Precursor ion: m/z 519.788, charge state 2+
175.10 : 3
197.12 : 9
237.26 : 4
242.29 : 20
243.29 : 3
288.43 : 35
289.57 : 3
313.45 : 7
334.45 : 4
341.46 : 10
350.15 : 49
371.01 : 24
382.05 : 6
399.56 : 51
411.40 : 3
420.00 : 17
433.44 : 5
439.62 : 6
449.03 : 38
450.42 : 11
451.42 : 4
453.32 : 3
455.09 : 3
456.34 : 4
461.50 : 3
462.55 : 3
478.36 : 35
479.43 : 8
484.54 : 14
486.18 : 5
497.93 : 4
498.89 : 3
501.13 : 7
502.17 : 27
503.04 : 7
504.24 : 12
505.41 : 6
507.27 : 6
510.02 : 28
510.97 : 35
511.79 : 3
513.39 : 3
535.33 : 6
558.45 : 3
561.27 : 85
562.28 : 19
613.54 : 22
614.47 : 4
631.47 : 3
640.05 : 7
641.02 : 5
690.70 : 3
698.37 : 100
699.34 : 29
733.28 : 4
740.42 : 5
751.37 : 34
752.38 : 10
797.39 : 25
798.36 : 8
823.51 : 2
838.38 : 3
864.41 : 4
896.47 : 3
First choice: QIVHEGTVR (80%) / QIVHGETVR (5%)
Two adjacent residues could be the other way round.
Observed mass: 1037.561 Da
Peak labels, assuming the first:
175.10 : 3 (y1)
197.12 : 9 (?)
237.26 : 4 (?)
242.29 : 20 (b2)
243.29 : 3 (?)
288.43 : 35 (?)
289.57 : 3 (?)
313.45 : 7 (?)
334.45 : 4 (?)
341.46 : 10 (b3)
350.15 : 49 (y6 2+)
371.01 : 24 (?)
382.05 : 6 (?)
399.56 : 51 (y7 2+)
411.40 : 3 (?)
420.00 : 17 (?)
433.44 : 5 (?)
439.62 : 6 (?)
449.03 : 38 (?)
450.42 : 11 (a4)
451.42 : 4 (?)
453.32 : 3 (?)
455.09 : 3 (?)
456.34 : 4 (?)
461.50 : 3 (?)
462.55 : 3 (?)
478.36 : 35 (b4)
479.43 : 8 (b4 iso1)
484.54 : 14 (?)
486.18 : 5 (?)
497.93 : 4 (?)
498.89 : 3 (?)
501.13 : 7 (?)
502.17 : 27 (?)
503.04 : 7 (?)
504.24 : 12 (?)
505.41 : 6 (?)
507.27 : 6 (?)
510.02 : 28 (?)
510.97 : 35 (precursor-H2O 2+)
511.79 : 3 (?)
513.39 : 3 (?)
535.33 : 6 (?)
558.45 : 3 (?)
561.27 : 85 (y5)
562.28 : 19 (y5 iso1)
613.54 : 22 (?)
614.47 : 4 (?)
631.47 : 3 (?)
640.05 : 7 (?)
641.02 : 5 (?)
690.70 : 3 (?)
698.37 : 100 (y6)
699.34 : 29 (y6 iso1)
733.28 : 4 (?)
740.42 : 5 (?)
751.37 : 34 (?)
752.38 : 10 (?)
797.39 : 25 (y7)
798.36 : 8 (y7 iso1)
823.51 : 2 (?)
838.38 : 3 (?)
864.41 : 4 (b8)
896.47 : 3 (?)

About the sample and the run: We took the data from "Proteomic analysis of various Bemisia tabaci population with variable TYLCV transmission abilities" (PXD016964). Biological source: Bemisia tabaci. enzyme=trypsin. The peptides were measured on LTQ Orbitrap Velos. The fragment scans are low resolution (about ±0.5 m/z).